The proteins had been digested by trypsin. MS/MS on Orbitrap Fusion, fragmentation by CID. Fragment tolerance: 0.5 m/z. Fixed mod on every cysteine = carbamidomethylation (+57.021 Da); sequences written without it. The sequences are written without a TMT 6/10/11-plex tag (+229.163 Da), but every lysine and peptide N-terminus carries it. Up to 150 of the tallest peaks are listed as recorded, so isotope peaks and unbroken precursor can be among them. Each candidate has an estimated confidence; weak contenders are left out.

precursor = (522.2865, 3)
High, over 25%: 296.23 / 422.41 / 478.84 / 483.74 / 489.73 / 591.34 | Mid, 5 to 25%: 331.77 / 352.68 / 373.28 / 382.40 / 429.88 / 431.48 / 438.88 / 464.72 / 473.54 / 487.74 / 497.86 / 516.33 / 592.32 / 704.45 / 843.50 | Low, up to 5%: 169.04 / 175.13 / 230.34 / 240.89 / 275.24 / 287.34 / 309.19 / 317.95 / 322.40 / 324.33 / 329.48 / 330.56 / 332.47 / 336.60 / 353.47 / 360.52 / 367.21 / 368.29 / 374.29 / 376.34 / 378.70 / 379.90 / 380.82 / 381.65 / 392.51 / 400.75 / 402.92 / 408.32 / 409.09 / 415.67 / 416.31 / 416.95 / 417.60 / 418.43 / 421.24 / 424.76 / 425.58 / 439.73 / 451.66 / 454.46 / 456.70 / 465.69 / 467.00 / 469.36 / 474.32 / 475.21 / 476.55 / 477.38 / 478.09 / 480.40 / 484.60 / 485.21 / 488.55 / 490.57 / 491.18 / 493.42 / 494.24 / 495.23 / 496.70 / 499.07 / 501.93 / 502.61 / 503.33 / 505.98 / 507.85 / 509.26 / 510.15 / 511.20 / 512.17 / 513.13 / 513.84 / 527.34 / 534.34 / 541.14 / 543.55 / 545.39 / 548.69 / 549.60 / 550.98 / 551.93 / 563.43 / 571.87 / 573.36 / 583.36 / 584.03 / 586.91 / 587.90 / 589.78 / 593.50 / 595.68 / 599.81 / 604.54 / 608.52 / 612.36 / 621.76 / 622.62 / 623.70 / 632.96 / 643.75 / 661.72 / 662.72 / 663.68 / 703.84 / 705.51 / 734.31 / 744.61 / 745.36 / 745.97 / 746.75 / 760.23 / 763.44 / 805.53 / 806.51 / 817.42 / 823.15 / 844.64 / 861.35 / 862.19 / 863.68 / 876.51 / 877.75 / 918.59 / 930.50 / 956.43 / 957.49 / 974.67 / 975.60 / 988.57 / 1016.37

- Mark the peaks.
  591.34 (y5), 296.23 (y5++), 704.45 (y6), 352.68 (y6++), 805.53 (y7), 480.40 (b2), 324.33 (b3++), 431.48 (b5++), 550.98 (y10-H3PO4++), 331.77 (b4-H3PO4++), 763.44 (b5-H3PO4), 843.50 (b5-H2O), 382.40 (b5-H3PO4++), 422.41 (b5-H2O++), 876.51 (b6-H3PO4), 438.88 (b6-H3PO4++), 478.84 (b6-H2O++), 489.73 (p-H3PO4+++), 592.32 (y5 isotope), 705.51 (y6 isotope), 806.51 (y7 isotope), 844.64 (b5-H2O isotope)

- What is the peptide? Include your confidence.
  HIS[Phospho]LTLPATFR
Probability correct: 0.99

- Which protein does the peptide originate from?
  Multivesicular body subunit 12B (Mvb12b, Q6KAU4), residues 220 to 230.

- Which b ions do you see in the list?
  b2, b3 and b5.